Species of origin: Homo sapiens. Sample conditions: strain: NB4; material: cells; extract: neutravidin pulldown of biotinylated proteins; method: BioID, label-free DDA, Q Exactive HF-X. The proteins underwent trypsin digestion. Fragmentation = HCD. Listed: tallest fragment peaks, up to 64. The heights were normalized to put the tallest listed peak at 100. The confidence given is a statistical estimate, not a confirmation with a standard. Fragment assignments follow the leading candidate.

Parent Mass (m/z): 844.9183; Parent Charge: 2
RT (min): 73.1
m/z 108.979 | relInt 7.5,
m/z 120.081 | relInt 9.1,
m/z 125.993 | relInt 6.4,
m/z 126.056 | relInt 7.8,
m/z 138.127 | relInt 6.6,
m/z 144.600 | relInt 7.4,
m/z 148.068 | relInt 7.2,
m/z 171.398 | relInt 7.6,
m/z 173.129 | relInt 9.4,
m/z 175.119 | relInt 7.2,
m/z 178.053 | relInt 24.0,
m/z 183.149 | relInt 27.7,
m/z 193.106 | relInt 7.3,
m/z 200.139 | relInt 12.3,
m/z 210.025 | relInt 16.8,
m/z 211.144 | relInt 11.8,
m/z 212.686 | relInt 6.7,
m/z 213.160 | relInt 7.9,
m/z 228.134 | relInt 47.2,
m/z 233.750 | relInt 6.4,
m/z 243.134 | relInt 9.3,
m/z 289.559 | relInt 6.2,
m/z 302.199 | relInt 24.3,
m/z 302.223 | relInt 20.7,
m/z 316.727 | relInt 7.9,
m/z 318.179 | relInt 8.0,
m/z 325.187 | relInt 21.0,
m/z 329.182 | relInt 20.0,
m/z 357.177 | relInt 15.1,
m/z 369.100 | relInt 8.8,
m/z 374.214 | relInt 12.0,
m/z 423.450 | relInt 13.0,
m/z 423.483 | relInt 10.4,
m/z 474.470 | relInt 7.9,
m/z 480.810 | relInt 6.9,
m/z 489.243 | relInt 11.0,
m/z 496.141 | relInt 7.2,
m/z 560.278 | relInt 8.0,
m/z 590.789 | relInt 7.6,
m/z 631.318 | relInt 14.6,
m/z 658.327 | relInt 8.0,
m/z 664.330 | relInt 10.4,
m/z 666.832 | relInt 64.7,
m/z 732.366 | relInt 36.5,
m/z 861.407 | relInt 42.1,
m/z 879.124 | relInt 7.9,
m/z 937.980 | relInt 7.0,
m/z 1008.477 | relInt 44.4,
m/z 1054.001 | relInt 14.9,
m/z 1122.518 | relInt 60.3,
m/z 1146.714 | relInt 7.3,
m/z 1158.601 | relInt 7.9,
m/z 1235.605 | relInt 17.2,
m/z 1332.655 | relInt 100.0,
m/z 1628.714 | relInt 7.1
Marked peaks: 175.119 [y1 +R], 374.214 [y3 +QA], 489.243 [y4 +D], 560.278 [y5 +A], 631.318 [y6 +A], 732.366 [y7 +T], 861.407 [y8 +Q(+0.98)], 1008.477 [y9 +F], 1122.518 [y10 +N], 1235.605 [y11 +I], 1332.655 [y12 +P], 666.832 [y12^2+], 228.134 [b3 +GGL], 357.177 [b4 +E], 664.330 [b7-17], 200.139 [a3], 329.182 [a4], 183.149 [internal-PI-28], 211.144 [internal-PI], 243.134 [internal-LE], 325.187 [internal-PIN], 120.081 [F immonium]
Peptide candidates:
* GGLEPINFQ(+0.98)TAADQAR (prob. 0.99)
Modifications: deamidation on Q9 | Calculated mass: 1687.8166 Da | Explained intensity: 65% | Bonds covered: 12 of 15 | Source protein: Ovalbumin (SERPINB14, P01012) | Residues: 128-143 | Order not fixed by the main ion series: G1-L3, Q14-A15